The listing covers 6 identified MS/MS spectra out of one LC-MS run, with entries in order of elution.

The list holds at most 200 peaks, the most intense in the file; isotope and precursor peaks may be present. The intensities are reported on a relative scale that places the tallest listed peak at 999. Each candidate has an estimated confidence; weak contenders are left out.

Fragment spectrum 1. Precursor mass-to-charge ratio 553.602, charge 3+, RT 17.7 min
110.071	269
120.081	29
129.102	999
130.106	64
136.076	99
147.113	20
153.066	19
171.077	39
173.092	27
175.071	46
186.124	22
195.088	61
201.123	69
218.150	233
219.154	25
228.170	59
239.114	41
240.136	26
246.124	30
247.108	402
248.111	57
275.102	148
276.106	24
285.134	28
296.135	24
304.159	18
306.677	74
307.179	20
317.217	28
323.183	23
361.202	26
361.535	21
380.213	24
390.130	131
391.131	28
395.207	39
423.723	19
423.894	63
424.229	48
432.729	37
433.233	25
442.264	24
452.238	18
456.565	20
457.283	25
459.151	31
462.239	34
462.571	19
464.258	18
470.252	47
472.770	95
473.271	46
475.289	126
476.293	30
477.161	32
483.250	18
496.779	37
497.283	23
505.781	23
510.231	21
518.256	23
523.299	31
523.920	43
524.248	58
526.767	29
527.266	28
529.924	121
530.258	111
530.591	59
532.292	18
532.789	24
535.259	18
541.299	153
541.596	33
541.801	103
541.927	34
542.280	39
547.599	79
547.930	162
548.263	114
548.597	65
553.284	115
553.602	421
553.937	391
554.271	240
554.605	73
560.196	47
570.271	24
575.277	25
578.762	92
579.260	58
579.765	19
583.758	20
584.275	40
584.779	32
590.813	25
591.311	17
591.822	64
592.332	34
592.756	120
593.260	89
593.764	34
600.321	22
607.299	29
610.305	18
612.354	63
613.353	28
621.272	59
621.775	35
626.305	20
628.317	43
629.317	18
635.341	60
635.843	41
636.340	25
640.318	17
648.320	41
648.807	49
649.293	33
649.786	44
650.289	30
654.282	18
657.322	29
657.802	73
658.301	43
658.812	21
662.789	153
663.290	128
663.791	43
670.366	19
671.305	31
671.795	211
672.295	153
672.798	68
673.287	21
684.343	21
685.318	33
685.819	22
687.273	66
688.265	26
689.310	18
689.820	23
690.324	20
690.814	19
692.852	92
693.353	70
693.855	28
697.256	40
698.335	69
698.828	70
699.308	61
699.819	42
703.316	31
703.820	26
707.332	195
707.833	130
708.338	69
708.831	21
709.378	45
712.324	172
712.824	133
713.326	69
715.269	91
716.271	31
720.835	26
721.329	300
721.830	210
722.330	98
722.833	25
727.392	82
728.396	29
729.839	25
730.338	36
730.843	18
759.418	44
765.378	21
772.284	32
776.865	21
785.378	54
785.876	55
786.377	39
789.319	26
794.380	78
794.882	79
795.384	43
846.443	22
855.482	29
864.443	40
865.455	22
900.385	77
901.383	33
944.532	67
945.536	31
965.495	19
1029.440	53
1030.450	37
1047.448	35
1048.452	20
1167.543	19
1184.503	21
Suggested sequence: [Gln->pyro-Glu]-QYDSTHGKFHGTVKA
P(correct): 0.99
Modified residues: cyclisation to pyroglutamate on the N-terminus; Elemental formula: C74H107N21O23; Calculated mass: 1657.7849 Da; Protein's organism: Homo sapiens; Order not fixed by the main ion series: Q1-Y2
Marked peaks: 218.150 y2, 317.217 y3, 475.289 y5, 612.354 y6, 306.677 y6^2+, 759.418 y7, 380.213 y7^2+, 944.532 y9, 472.770 y9^2+, 541.299 y10^2+, 591.822 y11^2+, 635.341 y12^2+, 423.894 y12^3+, 692.852 y13^2+, 462.239 y13^3+, 275.102 b2, 390.130 b3, 477.161 b4, 715.269 b6, 772.284 b7, 900.385 b8, 1047.448 b9, 1184.503 b10, 592.756 b10^2+, 621.272 b11^2+, 671.795 b12^2+, 721.329 b13^2+, 785.378 b14^2+, 201.123 y2-17, 457.283 y5-18, 464.258 y9-17^2+, 532.292 y10-18^2+, 532.789 y10-17^2+, 684.343 y13-17^2+, 765.378 y14-18^2+, 459.151 b4-18, 560.196 b5-18, 697.256 b6-18, 1029.440 b9-18, 583.758 b10-18^2+, 662.789 b12-18^2+, 712.324 b13-18^2+, 776.865 b14-17^2+, 247.108 a2, 687.273 a6, 547.599 p-18^3+, 547.930 p-17^3+, 553.602 p^3+, 186.124 int(GK), 195.088 int(HG), 228.170 int(VK), 239.114 int(TH), 285.134 int(FH), 296.135 int(THG), 323.183 int(HGK), 424.229 int(THGK), 470.252 int(HGKF), 110.071 imm. H, 120.081 imm. F, 136.076 imm. Y, 219.154 y2 M+1, 248.111 a2 M+1, 276.106 b2 M+1, 307.179 y6^2+ M+1, 391.131 b3 M+1, 462.571 y13^3+ M+1, 473.271 y9^2+ M+1, 476.293 y5 M+1, 541.801 y10^2+ M+1, 548.263 p-17^3+ M+1, 548.597 p-17^3+ M+2, 553.937 p^3+ M+1, 554.271 p^3+ M+2, 554.605 p^3+ M+3, 593.260 b10^2+ M+1, 593.764 b10^2+ M+2, 613.353 y6 M+1, 621.775 b11^2+ M+1, 635.843 y12^2+ M+1, 636.340 y12^2+ M+2, 663.290 b12-18^2+ M+1, 663.791 b12-18^2+ M+2, 672.295 b12^2+ M+1, 672.798 b12^2+ M+2, 693.353 y13^2+ M+1, 693.855 y13^2+ M+2, 712.824 b13-18^2+ M+1, 713.326 b13-18^2+ M+2, 716.271 b6 M+1, 721.830 b13^2+ M+1, 722.330 b13^2+ M+2, 722.833 b13^2+ M+3, 785.876 b14^2+ M+1, 786.377 b14^2+ M+2, 901.383 b8 M+1, 945.536 y9 M+1, 1030.450 b9-18 M+1, 1048.452 b9 M+1

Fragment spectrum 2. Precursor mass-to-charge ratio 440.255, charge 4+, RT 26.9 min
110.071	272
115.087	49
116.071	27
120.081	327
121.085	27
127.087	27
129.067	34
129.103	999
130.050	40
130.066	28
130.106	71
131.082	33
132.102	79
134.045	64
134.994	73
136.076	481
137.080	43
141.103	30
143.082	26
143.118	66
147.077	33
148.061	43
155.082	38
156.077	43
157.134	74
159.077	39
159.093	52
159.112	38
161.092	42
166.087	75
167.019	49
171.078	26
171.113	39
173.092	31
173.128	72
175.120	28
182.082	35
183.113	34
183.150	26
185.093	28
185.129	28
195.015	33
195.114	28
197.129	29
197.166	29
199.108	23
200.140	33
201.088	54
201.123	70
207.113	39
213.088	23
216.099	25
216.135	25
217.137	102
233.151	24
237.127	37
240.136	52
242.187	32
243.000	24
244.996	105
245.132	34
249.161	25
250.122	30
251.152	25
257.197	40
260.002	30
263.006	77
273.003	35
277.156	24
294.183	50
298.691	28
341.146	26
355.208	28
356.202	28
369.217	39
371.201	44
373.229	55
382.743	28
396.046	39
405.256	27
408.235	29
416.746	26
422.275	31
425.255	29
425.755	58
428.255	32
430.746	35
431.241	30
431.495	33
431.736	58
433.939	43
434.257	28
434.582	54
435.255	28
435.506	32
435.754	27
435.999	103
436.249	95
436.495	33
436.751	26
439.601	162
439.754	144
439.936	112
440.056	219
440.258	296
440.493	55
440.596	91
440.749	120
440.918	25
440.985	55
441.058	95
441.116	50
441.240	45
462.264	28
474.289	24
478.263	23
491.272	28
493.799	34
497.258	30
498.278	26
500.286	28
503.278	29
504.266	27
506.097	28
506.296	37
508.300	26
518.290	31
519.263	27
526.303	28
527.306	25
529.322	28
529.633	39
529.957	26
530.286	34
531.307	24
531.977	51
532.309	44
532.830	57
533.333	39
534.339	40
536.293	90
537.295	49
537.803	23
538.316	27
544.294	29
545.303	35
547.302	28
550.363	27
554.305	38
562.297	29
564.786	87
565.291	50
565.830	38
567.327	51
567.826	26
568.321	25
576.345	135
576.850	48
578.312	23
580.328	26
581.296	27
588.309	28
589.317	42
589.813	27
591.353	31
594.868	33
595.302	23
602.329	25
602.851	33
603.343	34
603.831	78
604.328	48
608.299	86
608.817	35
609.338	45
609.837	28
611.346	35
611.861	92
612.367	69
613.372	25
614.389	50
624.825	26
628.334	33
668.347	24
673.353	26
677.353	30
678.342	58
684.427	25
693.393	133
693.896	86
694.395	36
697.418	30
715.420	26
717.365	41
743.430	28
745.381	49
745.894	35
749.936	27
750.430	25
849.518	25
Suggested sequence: KMIYASSKDAIKKKF
P(correct): 0.99
Modified residues: none; Elemental formula: C81H136N20O21S; Calculated mass: 1756.9910 Da; Order not fixed by the main ion series: S7-K8, D9-I11
Marked peaks: 166.087 y1, 294.183 y2, 422.275 y3, 550.363 y4, 849.518 y7, 532.830 y9^2+, 576.345 y10^2+, 611.861 y11^2+, 693.393 y12^2+, 749.936 y13^2+, 500.286 y13^3+, 408.235 y14^4+, 373.229 b3, 536.293 b4, 277.156 y2-17, 405.256 y3-17, 416.746 y7-17^2+, 602.851 y11-18^2+, 603.343 y11-17^2+, 356.202 b3-17, 518.290 b4-18, 519.263 b4-17, 589.317 b5-18, 508.300 a4, 435.999 p-17^4+, 440.258 p^4+, 120.081 imm. F, 136.076 imm. Y, 121.085 imm. F M+1, 137.080 imm. Y M+1, 436.249 p-17^4+ M+1, 533.333 y9^2+ M+1, 537.295 b4 M+1, 576.850 y10^2+ M+1, 612.367 y11^2+ M+1, 693.896 y12^2+ M+1, 694.395 y12^2+ M+2

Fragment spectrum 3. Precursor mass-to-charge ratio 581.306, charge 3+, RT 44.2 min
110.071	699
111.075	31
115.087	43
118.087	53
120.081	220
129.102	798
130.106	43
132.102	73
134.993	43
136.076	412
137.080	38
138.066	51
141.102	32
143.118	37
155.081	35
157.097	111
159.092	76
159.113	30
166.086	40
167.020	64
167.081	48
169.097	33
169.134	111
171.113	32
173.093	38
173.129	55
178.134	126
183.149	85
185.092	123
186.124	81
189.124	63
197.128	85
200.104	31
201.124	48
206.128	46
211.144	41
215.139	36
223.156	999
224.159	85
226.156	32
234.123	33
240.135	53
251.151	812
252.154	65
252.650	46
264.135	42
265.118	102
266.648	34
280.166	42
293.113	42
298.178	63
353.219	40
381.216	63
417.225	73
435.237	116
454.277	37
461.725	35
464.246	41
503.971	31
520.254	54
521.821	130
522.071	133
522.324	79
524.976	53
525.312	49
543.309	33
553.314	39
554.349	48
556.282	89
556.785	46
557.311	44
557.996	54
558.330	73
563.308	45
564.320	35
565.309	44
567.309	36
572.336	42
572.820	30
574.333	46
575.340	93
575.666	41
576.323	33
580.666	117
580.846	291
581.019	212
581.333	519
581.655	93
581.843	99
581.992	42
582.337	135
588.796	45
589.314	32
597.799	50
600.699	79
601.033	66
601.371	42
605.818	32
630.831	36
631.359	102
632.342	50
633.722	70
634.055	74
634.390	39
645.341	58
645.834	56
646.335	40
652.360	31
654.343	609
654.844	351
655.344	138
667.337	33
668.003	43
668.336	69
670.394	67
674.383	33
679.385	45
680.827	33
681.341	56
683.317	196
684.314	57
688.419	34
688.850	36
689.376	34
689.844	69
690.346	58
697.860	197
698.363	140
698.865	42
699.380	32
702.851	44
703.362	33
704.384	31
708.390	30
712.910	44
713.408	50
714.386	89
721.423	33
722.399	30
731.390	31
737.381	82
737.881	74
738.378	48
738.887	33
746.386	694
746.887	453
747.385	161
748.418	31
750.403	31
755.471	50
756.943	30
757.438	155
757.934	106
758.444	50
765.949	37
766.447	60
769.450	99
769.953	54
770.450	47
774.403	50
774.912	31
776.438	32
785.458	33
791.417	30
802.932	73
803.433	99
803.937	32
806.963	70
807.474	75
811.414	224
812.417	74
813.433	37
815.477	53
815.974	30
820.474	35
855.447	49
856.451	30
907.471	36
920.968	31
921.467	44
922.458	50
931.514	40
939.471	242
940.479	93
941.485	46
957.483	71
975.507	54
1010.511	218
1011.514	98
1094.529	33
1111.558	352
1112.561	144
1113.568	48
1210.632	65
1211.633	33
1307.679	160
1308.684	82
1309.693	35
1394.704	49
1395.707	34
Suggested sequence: HLPSPVTAQKYRCEL
P(correct): 0.99
Modified residues: none; Elemental formula: C77H124N22O22S; Calculated mass: 1740.8981 Da; Protein's organism: Homo sapiens; Order not fixed by the main ion series: R12-E14
Marked peaks: 132.102 y1, 520.254 y4, 683.317 y5, 811.414 y6, 939.471 y7, 1010.511 y8, 1111.558 y9, 556.282 y9^2+, 1210.632 y10, 605.818 y10^2+, 1307.679 y11, 654.343 y11^2+, 1394.704 y12, 697.860 y12^2+, 746.386 y13^2+, 802.932 y14^2+, 251.151 b2, 435.237 b4, 266.648 b5^2+, 631.359 b6, 803.433 b8, 921.467 y7-18, 461.725 y7-17^2+, 1094.529 y9-17, 645.341 y11-18^2+, 645.834 y11-17^2+, 688.850 y12-18^2+, 737.381 y13-18^2+, 417.225 b4-18, 714.386 b7-18, 223.156 a2, 155.081 int(TA-18), 157.097 int(PS-28), 167.081 int(PS-18), 169.134 int(PV-28), 173.093 int(TA), 173.129 int(VT-28), 183.149 int(LP-28), 185.092 int(PS), 197.128 int(PV), 200.104 int(AQ), 201.124 int(VT), 211.144 int(LP), 280.166 int(LPS-18), 298.178 int(LPS), 381.216 int(PSPV), 576.323 int(QKYR), 110.071 imm. H, 136.076 imm. Y, 111.075 imm. H M+1, 137.080 imm. Y M+1, 224.159 a2 M+1, 252.154 b2 M+1, 556.785 y9^2+ M+1, 646.335 y11-17^2+ M+1, 654.844 y11^2+ M+1, 655.344 y11^2+ M+2, 698.363 y12^2+ M+1, 698.865 y12^2+ M+2, 737.881 y13-18^2+ M+1, 738.378 y13-18^2+ M+2, 746.887 y13^2+ M+1, 747.385 y13^2+ M+2, 812.417 y6 M+1, 940.479 y7 M+1, 941.485 y7 M+2, 1011.514 y8 M+1, 1112.561 y9 M+1, 1113.568 y9 M+2, 1211.633 y10 M+1, 1308.684 y11 M+1, 1309.693 y11 M+2, 1395.707 y12 M+1

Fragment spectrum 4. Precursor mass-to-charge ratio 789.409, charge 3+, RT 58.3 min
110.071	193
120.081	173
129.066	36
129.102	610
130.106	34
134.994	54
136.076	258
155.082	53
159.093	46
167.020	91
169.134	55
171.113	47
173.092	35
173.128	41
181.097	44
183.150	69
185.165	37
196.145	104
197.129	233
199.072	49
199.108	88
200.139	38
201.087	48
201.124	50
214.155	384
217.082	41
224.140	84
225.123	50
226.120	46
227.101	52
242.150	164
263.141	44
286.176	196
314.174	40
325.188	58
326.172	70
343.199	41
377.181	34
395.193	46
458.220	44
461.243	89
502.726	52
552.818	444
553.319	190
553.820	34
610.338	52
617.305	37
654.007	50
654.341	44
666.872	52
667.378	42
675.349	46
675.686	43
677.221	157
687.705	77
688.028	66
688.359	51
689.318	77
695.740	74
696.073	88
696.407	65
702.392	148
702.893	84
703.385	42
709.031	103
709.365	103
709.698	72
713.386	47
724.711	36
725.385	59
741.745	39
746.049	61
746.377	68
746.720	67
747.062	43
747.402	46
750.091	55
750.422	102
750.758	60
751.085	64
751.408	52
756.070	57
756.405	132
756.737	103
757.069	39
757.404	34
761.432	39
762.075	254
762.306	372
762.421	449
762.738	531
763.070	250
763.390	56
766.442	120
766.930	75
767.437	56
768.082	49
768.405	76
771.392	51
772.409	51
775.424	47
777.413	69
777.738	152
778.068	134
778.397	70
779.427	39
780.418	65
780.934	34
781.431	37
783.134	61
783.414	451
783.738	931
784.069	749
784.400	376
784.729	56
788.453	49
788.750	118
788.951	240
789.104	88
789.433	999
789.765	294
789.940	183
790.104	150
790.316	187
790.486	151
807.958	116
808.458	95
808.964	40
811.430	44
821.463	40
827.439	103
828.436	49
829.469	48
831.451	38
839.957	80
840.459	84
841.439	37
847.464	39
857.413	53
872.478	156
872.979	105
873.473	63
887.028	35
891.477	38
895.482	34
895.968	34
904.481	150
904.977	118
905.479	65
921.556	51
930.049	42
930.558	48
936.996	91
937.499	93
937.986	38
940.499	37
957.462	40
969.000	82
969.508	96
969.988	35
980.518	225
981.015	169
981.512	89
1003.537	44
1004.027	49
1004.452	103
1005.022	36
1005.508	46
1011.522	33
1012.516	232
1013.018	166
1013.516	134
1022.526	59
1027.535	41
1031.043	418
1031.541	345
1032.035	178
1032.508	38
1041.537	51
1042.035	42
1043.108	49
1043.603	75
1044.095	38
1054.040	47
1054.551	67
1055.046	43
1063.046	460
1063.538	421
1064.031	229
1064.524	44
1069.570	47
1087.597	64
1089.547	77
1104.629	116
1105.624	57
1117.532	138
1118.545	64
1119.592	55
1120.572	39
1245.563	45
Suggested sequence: QLTSEEM[Oxidation]KAIDGLNRNVRYL
P(correct): 0.99
Modified residues: oxidation on M7; Elemental formula: C100H168N30O34S; Calculated mass: 2365.2060 Da; Order not fixed by the main ion series: I10-D11, G12-L20
Marked peaks: 1104.629 y9, 552.818 y9^2+, 666.872 y11^2+, 702.392 y12^2+, 766.442 y13^2+, 839.957 y14^2+, 904.481 y15^2+, 969.000 y16^2+, 1012.516 y17^2+, 675.349 y17^3+, 1063.046 y18^2+, 709.031 y18^3+, 1119.592 y19^2+, 746.720 y19^3+, 242.150 b2, 343.199 b3, 1087.597 y9-17, 807.958 y14-64^2+, 831.451 y14-17^2+, 872.478 y15-64^2+, 895.968 y15-17^2+, 936.996 y16-64^2+, 980.518 y17-64^2+, 1031.043 y18-64^2+, 1054.040 y18-18^2+, 224.140 b2-18, 225.123 b2-17, 325.188 b3-18, 326.172 b3-17, 1245.563 b11-17, 1027.535 b18-18^2+, 214.155 a2, 768.082 p-64^3+, 783.414 p-18^3+, 783.738 p-17^3+, 136.076 imm. Y, 553.319 y9^2+ M+1, 553.820 y9^2+ M+2, 667.378 y11^2+ M+1, 675.686 y17^3+ M+1, 702.893 y12^2+ M+1, 709.365 y18^3+ M+1, 709.698 y18^3+ M+2, 784.069 p-17^3+ M+1, 784.400 p-17^3+ M+2, 784.729 p-17^3+ M+3, 808.458 y14-64^2+ M+1, 808.964 y14-64^2+ M+2, 840.459 y14^2+ M+1, 872.979 y15-64^2+ M+1, 873.473 y15-64^2+ M+2, 904.977 y15^2+ M+1, 905.479 y15^2+ M+2, 937.499 y16-64^2+ M+1, 969.508 y16^2+ M+1, 981.015 y17-64^2+ M+1, 981.512 y17-64^2+ M+2, 1013.018 y17^2+ M+1, 1013.516 y17^2+ M+2, 1031.541 y18-64^2+ M+1, 1032.035 y18-64^2+ M+2, 1063.538 y18^2+ M+1, 1064.031 y18^2+ M+2, 1064.524 y18^2+ M+3, 1105.624 y9 M+1

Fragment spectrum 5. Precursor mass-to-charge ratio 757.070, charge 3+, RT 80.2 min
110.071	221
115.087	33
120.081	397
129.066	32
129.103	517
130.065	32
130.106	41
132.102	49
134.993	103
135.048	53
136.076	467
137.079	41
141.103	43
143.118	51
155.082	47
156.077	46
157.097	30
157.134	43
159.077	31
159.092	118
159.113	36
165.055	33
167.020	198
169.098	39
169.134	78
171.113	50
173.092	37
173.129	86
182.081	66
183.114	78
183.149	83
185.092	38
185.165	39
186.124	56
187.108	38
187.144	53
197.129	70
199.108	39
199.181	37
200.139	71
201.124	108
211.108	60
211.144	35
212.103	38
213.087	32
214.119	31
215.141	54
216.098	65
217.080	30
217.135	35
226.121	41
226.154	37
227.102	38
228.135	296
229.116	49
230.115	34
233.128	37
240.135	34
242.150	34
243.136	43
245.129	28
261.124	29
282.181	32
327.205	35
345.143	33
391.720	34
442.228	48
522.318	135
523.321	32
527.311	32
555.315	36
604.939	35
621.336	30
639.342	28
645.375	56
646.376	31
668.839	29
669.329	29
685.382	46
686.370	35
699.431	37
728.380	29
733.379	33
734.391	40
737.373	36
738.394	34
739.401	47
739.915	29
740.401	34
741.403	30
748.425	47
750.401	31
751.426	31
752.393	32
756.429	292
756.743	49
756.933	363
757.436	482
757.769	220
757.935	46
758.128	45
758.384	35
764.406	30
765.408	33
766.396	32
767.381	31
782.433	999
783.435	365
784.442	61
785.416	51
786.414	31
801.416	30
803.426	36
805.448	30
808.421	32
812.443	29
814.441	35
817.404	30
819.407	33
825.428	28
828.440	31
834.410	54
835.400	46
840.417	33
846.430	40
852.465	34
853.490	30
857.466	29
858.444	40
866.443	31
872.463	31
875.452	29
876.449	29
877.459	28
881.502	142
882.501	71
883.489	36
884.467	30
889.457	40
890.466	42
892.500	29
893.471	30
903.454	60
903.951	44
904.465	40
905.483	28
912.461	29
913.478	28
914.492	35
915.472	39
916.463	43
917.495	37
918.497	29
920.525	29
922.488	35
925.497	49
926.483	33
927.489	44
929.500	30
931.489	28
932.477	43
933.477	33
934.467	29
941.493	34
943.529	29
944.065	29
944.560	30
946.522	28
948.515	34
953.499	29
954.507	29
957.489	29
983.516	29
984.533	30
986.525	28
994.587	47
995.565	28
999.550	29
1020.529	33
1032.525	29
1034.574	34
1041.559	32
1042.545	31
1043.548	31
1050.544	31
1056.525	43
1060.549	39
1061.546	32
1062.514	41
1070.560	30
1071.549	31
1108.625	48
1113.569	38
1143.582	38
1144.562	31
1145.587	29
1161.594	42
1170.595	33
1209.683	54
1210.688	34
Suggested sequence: LNVDLTEFQTNLVPYPRIH
P(correct): 0.99
Modified residues: none; Elemental formula: C104H161N27O30; Calculated mass: 2268.1903 Da; Order not fixed by the main ion series: L1-N2, T6-E7, P16-I18
Marked peaks: 156.077 y1, 522.318 y4, 685.382 y5, 782.433 y6, 391.720 y6^2+, 881.502 y7, 994.587 y8, 1108.625 y9, 1209.683 y10, 914.492 y15^2+, 228.135 b2, 327.205 b3, 442.228 b4, 555.315 b5, 785.416 b7, 932.477 b8, 1060.549 b9, 1161.594 b10, 765.408 y6-17, 734.391 y12-17^2+, 905.483 y15-18^2+, 211.108 b2-17, 639.342 b6-17, 1143.582 b10-18, 1144.562 b10-17, 200.139 a2, 169.134 int(VP-28), 186.124 int(NV-28), 187.144 int(LT-28), 197.129 int(VP), 212.103 int(QT-18), 214.119 int(NV), 215.141 int(LT), 216.098 int(TN), 230.115 int(QT), 233.128 int(PY-28), 261.124 int(PY), 110.071 imm. H, 120.081 imm. F, 136.076 imm. Y, 137.079 imm. Y M+1, 523.321 y4 M+1, 783.435 y6 M+1, 784.442 y6 M+2, 786.414 b7 M+1, 882.501 y7 M+1, 933.477 b8 M+1, 1061.546 b9 M+1, 1210.688 y10 M+1

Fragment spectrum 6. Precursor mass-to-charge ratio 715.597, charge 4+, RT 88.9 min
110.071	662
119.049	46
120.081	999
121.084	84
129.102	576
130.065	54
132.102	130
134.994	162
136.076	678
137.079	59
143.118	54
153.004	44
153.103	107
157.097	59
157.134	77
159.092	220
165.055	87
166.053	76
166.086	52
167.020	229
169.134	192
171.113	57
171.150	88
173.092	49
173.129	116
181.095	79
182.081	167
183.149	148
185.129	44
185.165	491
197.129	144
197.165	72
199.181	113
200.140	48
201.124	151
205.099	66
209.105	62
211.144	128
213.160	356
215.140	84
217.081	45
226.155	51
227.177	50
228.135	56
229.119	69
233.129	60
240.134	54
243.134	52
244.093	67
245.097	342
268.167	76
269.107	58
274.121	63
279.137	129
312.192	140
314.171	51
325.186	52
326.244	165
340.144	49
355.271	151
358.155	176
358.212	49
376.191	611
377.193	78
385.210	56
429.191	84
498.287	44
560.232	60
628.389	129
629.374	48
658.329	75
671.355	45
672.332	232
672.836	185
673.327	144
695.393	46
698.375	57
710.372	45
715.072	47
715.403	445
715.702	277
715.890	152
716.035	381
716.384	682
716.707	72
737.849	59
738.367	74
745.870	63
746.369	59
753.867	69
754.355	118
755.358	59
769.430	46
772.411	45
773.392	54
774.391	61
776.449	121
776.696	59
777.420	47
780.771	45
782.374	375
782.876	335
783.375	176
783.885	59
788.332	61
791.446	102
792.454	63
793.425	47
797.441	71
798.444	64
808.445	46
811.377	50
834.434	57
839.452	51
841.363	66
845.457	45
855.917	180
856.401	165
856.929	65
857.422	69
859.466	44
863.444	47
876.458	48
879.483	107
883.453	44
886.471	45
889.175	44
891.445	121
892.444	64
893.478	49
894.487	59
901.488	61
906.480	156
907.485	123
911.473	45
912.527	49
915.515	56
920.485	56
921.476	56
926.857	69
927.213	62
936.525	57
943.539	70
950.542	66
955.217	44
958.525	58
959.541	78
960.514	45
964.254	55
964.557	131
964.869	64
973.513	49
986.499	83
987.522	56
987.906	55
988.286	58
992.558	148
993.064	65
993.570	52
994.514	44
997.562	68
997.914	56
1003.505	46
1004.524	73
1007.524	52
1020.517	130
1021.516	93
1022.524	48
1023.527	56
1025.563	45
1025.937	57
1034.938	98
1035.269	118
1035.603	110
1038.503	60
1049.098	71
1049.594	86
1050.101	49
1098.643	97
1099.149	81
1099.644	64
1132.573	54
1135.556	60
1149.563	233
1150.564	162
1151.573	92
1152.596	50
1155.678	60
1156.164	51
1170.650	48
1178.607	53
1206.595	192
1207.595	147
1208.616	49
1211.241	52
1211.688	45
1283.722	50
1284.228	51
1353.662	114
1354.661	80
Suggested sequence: KLISWYDNEFGYSNRVVDLMAHMA
P(correct): 0.99
Modified residues: none; Elemental formula: C129H191N33O37S2; Calculated mass: 2858.3520 Da; Protein's organism: Homo sapiens; Order not fixed by the main ion series: K1-I3, S4-W5, S13-R15, H22-A24
Marked peaks: 358.155 y3, 429.191 y4, 560.232 y5, 673.327 y6, 788.332 y7, 986.499 y9, 672.332 y12^2+, 753.867 y13^2+, 782.374 y14^2+, 855.917 y15^2+, 355.271 b3, 628.389 b5, 791.446 b6, 906.480 b7, 1020.517 b8, 1149.563 b9, 1353.662 b11, 658.329 b16^3+, 340.144 y3-18, 169.134 b3-18^2+, 1003.505 b8-17, 314.171 int(VVD), 110.071 imm. H, 120.081 imm. F, 136.076 imm. Y, 159.092 imm. W, 121.084 imm. F M+1, 137.079 imm. Y M+1, 672.836 y12^2+ M+1, 782.876 y14^2+ M+1, 783.375 y14^2+ M+2, 792.454 b6 M+1, 907.485 b7 M+1, 1021.516 b8 M+1, 1022.524 b8 M+2, 1023.527 b8 M+3, 1150.564 b9 M+1, 1151.573 b9 M+2, 1354.661 b11 M+1

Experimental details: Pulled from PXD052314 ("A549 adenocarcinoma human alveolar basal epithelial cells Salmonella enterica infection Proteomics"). The study covers Escherichia coli and Homo sapiens. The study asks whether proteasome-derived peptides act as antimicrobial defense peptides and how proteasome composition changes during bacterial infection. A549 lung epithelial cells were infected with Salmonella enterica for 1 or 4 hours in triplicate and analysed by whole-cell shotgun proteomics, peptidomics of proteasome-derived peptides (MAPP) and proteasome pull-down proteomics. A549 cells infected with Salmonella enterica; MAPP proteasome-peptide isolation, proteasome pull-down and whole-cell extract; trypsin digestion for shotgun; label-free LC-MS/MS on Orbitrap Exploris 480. Experimental condition: strain: A549; material: cells. Protease treatment was omitted before the peptides were measured. Acquisition details: instrument Orbitrap Exploris 480, fragmentation HCD.